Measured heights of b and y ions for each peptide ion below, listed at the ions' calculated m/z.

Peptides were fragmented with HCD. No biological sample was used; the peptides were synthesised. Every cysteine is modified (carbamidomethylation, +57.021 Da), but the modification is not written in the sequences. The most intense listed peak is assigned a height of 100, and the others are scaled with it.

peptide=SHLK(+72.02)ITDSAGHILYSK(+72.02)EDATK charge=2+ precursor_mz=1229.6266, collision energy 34
147.11 6 y1
225.10 100 b2
319.20 14 y3
338.18 83 b3
434.22 18 y4
538.30 66 b4
563.27 13 y5
610.31 5 b11++
651.38 28 b5
723.39 7 b13++
763.38 12 y6
850.42 31 y7
867.46 9 b7
954.49 5 b8
960.98 4 y17++
1013.48 26 y8
1117.58 8 y19++
1126.56 24 y9
1219.61 17 b11
1239.65 8 y10
1332.69 9 b12
1376.71 6 y11
1433.73 10 y12
1445.77 5 b13
1591.80 8 y14
1807.87 13 y16
1920.95 6 y17

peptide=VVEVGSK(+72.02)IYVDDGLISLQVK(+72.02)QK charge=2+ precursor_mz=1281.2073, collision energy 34
199.14 49 b2
275.17 18 y2
328.19 72 b3
427.26 11 b4
475.29 98 y3
484.28 14 b5
571.31 9 b6
574.36 58 y4
702.41 54 y5
771.42 26 b7
815.50 27 y6
884.51 19 b8
902.53 100 y7
1015.61 33 y8
1185.72 33 y10
1300.75 21 y11
1415.77 52 y12
1514.84 33 y13
1677.91 44 y14
1790.99 17 y15

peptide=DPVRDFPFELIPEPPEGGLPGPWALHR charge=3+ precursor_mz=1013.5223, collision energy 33
175.12 26 y1
312.16 3 b3
312.18 4 y2
414.21 7 b7++
467.26 7 y8++
468.26 8 b4
552.26 14 b9++
583.28 4 b5
693.87 10 y13++
730.35 11 b6
742.39 100 y14++
836.45 7 y7
855.44 5 y16++
933.51 49 y8
974.47 5 b8
1103.52 33 b9
1160.63 8 y11
1216.60 35 b10
1289.67 8 y12
1329.68 16 b11
1386.73 17 y13
1413.74 7 y25++
1483.78 16 y14
1555.78 8 b13
1709.88 16 y16

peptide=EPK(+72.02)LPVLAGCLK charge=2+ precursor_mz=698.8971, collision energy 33
147.11 43 y1
227.10 8 b2
260.20 24 y2
420.23 12 y3
427.22 100 b3
477.25 48 y4
540.30 16 b4
1137.60 9 b10

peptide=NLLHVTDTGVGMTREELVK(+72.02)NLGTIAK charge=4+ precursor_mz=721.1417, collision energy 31
147.11 22 y1
218.15 29 y2
228.13 23 b2
306.19 1 y8+++
331.23 7 y3
339.21 1 y9+++
339.70 1 b6++
341.22 13 b3
376.90 1 y10+++
397.21 1 b7++
432.28 8 y4
447.74 7 b8++
458.78 10 y8++
476.25 7 b9++
478.28 25 b4
489.30 43 y5
508.31 5 y9++
525.78 1 b10++
554.29 4 b11++
577.35 20 b5
592.33 5 y15+++
602.39 19 y6
629.37 2 y11++
678.39 29 b6
716.43 43 y7
722.71 1 b19+++
735.39 2 y20+++
771.95 1 y13++
793.42 28 b7
798.42 1 b21+++
817.43 2 b22+++
822.47 4 y14++
877.43 29 b16++
885.48 7 y24+++
887.99 18 y15++
894.47 12 b8
916.50 100 y16++
933.97 33 b17++
951.49 37 b9
966.04 15 y17++
983.51 34 b18++
994.55 11 y18++
1015.61 5 y9
1045.07 1 y19++
1050.56 3 b10
1083.56 2 b19++
1102.58 1 y20++
1107.58 5 b11
1128.70 1 y10
1140.59 6 b20++
1197.13 1 b21++
1202.64 1 y22++
1238.62 4 b12
1332.70 1 b24++
1339.67 1 b13
1866.94 1 b17

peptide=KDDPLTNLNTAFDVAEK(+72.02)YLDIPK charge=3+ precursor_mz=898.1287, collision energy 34
147.11 18 y1
244.13 6 b2
244.17 100 y2
357.25 20 y3
359.16 18 b3
449.24 3 b8++
472.28 20 y4
474.77 3 y7++
506.26 3 b9++
556.78 16 b10++
569.29 17 b5
585.36 12 y5
592.30 19 b11++
670.34 11 b6
723.35 4 b13++
748.42 25 y6
784.38 13 b7
897.47 9 b8
948.54 16 y7
1011.51 13 b9
1077.58 18 y8
1112.56 10 b10
1148.62 26 y9
1183.60 15 b11
1247.69 3 y10
1330.66 4 b12
1362.72 6 y11
1445.69 19 b13
1509.78 5 y12
1544.76 7 b14
1744.84 5 b16

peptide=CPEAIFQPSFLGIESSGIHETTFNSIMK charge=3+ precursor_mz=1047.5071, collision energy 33
147.11 36 y1
278.15 80 y2
387.13 2 b3
391.24 23 y3
478.27 35 y4
535.76 2 y9++
592.31 37 y5
604.29 19 y10++
739.38 29 y6
840.43 28 y7
941.48 59 y8
1070.52 52 y9
1207.58 100 y10
1290.62 4 b11
1320.66 10 y11
1332.13 13 b24++
1377.68 39 y12
1377.69 39 y25++